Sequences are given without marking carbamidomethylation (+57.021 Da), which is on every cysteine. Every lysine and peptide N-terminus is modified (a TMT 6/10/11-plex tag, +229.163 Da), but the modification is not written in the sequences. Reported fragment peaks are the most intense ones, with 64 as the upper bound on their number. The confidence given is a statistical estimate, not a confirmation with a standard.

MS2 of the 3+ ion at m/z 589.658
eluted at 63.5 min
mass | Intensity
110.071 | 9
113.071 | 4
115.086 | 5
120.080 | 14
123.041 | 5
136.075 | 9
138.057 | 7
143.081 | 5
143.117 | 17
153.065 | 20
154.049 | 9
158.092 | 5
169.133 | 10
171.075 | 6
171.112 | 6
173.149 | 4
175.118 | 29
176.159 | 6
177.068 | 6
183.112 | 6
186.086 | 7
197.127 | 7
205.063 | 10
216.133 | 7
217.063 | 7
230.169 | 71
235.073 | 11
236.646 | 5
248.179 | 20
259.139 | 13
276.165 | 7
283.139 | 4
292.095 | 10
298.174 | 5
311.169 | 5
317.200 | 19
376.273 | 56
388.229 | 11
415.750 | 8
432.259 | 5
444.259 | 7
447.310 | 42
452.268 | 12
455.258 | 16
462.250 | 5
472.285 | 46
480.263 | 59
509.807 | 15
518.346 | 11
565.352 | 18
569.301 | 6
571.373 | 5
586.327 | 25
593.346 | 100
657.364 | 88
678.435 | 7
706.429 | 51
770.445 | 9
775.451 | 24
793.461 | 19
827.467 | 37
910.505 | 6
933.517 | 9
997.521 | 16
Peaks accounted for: 175.118 (y1+) | 276.165 (y2+) | 472.285 (y4+) | 236.646 (y4++) | 586.327 (y5+) | 657.364 (y6+) | 770.445 (y7+) | 827.467 (y8+) | 317.200 (b1+) | 480.263 (b2+) | 593.346 (b3+) | 706.429 (b4+) | 793.461 (b5+) | 997.521 (b7+) | 158.092 (y1-NH3+) | 259.139 (y2-NH3+) | 455.258 (y4-NH3+) | 569.301 (y5-NH3+) | 910.505 (y9-CH4SO+) | 462.250 (b2-H2O+) | 775.451 (b5-H2O+) | 933.517 (b7-CH4SO+) | 452.268 (a2+) | 565.352 (a3+) | 678.435 (a4+) | 143.117 (GI-CO internal) | 169.133 (PV-CO internal) | 171.112 (GI internal) | 177.068 (M[+15.9949]G-CO internal) | 186.086 (AN internal) | 197.127 (PV internal) | 205.063 (M[+15.9949]G internal) | 217.063 (SM[+15.9949]-H2O internal) | 235.073 (SM[+15.9949] internal) | 283.139 (ANP internal) | 292.095 (SM[+15.9949]G internal) | 298.174 (PVT internal) | 311.169 (NPV internal) | 136.075 (Imm-Y) | 230.169 (tag ion)
Proposed sequence: SYLLSM[+15.9949]GIANPVTR (confident)
Mods: oxidation on M6 | Calculated mass: 1765.9599 Da | Backbone bonds with an ion: 12 of 13 | From protein: Vacuolar protein-sorting-associated protein 36 (Vps36, Q91XD6) | Residues: 219-232 | Species: Mus musculus | Observed mass: 1765.952 Da | Order taken from the database: P11-V12

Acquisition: Species of origin: Mus musculus. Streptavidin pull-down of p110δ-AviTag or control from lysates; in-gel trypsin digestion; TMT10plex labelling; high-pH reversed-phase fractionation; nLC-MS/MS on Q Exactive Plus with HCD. Experimental condition: material: CD4+ T cell blasts; extract: streptavidin affinity purification; mixed: p110δ-AviTag vs control pull-down, unstimulated vs TCR-stimulated. The digesting enzyme was trypsin. These are HCD spectra acquired on Q Exactive Plus.